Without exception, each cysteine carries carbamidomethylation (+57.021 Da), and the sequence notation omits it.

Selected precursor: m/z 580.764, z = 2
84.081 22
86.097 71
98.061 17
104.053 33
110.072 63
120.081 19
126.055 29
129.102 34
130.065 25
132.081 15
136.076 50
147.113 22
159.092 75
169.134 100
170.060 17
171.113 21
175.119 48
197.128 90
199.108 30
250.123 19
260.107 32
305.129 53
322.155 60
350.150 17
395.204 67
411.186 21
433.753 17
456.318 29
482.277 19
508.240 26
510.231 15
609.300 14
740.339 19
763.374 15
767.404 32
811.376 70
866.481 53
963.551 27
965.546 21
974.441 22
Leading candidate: WYAMVN(deam)GYR, probability 0.99
Modified residues: deamidation on N6
Theoretical neutral mass: 1159.5121 Da
Share of listed intensity explained: 34%
Bond coverage: 7 of 8
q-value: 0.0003
Order taken from the database: G7-Y8
Annotation:
  104.053 Imm-M
  136.076 Imm-Y
  159.092 Imm-W
  175.119 y1
  322.155 a2
  350.150 b2
  395.204 y3
  510.231 y4
  609.300 y5
  740.339 y6
  811.376 y7
  974.441 y8

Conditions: This sample is of Myxococcus xanthus DK 1622 origin. The sample: strain: DK1622 derivative. The sample was digested using trypsin. MS instrument: Q Exactive.